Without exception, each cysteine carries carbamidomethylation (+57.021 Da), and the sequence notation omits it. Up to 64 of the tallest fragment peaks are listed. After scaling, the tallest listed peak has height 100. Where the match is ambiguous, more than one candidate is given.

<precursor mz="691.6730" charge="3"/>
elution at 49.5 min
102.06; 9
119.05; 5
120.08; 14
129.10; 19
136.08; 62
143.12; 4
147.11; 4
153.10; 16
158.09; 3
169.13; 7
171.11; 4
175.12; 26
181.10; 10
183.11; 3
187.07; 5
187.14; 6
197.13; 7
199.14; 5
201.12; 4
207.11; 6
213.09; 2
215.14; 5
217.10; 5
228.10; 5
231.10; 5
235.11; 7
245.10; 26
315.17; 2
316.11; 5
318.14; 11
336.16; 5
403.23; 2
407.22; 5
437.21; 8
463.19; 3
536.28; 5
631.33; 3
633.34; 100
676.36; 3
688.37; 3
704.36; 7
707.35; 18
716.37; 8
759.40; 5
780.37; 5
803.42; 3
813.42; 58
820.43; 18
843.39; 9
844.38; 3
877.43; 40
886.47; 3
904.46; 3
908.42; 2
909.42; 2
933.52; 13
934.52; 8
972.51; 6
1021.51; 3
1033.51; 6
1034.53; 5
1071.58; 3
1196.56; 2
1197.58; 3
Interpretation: IKGEEFVTEYPM(+15.99)PVFDR
Confidence in the match: 99%
PTMs: oxidation on M12; Chemical formula: C95H141N21O29S; Monoisotopic mass: 2071.9925 Da; Precursor error: +2.3 ppm; Source protein: Glycine reductase complex selenoprotein GrdB2 (TPE_2133, S5ZPS2); Location: 197-213; Precursor neutral mass: 2071.997 Da
Annotated peaks: 175.12 = y1+ | 437.21 = y3+ | 536.28 = y4+ | 633.34 = y5+ | 780.37 = y6+ | 877.43 = y7+ | 704.36 = b6+ | 803.42 = b7+ | 1033.51 = b9+ | 1196.56 = b10+ | 158.09 = y1-NH3+ | 716.37 = y6-CH4SO+ | 813.42 = y7-CH4SO+ | 886.47 = b8-H2O+ | 169.13 = int PV-CO | 183.11 = int VT-H2O | 187.07 = int GE | 197.13 = int PV | 201.12 = int VT | 213.09 = int TE-H2O | 217.10 = int PM(+15.99)-CO | 231.10 = int TE | 245.10 = int PM(+15.99) | 315.17 = int KGE | 316.11 = int GEE | 463.19 = int GEEF | 102.06 = immonium E | 120.08 = immonium F | 136.08 = immonium Y
Likely co-fragmented peptide: YATILLAQTTMR/2 at m/z 691.38, with 235.11 = b2+ | 336.16 = b3+ | 707.35 = y6+ | 820.43 = y7+ | 933.52 = y8+

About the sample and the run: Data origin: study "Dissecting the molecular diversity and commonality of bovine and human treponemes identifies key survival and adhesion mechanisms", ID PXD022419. Recorded for this sample: organism: Treponema pedis; material: cell pellet. The sample was digested using trypsin. Instrument for these spectra: Q Exactive.